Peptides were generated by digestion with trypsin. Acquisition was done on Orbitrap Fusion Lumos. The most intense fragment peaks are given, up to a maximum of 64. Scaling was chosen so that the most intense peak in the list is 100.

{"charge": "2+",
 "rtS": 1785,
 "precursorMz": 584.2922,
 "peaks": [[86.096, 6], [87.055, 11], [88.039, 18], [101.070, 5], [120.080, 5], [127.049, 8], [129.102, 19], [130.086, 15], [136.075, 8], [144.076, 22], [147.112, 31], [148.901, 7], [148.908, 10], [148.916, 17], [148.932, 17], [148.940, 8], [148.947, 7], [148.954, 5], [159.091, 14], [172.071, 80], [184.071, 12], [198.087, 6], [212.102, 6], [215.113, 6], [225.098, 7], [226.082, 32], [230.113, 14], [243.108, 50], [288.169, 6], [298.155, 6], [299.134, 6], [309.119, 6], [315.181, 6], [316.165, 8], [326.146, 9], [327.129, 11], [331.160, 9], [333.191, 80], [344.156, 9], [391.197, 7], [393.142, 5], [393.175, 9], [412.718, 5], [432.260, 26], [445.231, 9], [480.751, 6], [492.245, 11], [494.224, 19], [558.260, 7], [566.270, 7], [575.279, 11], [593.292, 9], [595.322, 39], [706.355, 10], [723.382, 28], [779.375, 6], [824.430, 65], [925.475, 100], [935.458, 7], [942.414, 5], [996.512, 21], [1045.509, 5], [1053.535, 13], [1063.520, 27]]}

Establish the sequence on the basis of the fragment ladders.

The precursor is at m/z 584.2922, its charge is 2+, and its neutral mass is 1166.570 Da.

Start at 19.018 (water plus a proton) and follow the y series from the C-terminus:
y1 147.112: +128.094 = K
y2 333.191: +186.079 = W
y3 432.260: +99.069 = V
y4 595.322: +163.062 = Y
y5 723.382: +128.060 = Q
y6 824.430: +101.048 = T
y7 925.475: +101.045 = T
y8 996.512: +71.037 = A
y9 1053.535: +57.023 = G
Step from the last y ion to MH+: 114.04 = N

The b series goes from the N-terminus, and its starting value is a proton (1.007):
b2 172.071: +171.064 = a gap that fits G + N (order open)
b3 243.108: +71.037 = A
b4 344.156: +101.048 = T

The sequence assigned to this spectrum is NGATTQYVWK, and its computed mass is 1166.572 Da.

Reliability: high, 99%
Annotated peaks: y7 at 925.475 | y2 at 333.191 | b2 at 172.071 | y6 at 824.430 | b3 at 243.108 | y4 at 595.322 | b3-NH3 at 226.082 | y1 at 147.112 | y5 at 723.382 | y3 at 432.260 | a2 at 144.076 | y8 at 996.512 | y1-H2O at 129.102 | internal TTQY at 494.224 | y1-NH3 at 130.086 | imm. W at 159.091 | internal TQ at 230.113 | y9 at 1053.535 | internal TQYV at 492.245 | b4-NH3 at 327.129 | a1 at 87.055 | y5-NH3 at 706.355 | internal TTQ at 331.160 | b4 at 344.156 | b4-H2O at 326.146 | internal TQY at 393.175 | y2-NH3 at 316.165 | imm. Y at 136.075 | internal QYV at 391.197 | b3-H2O at 225.098 | a3 at 215.113 | y2-H2O at 315.181 | internal TQ-H2O at 212.102 | imm. Q at 101.070 | y6(2+) at 412.718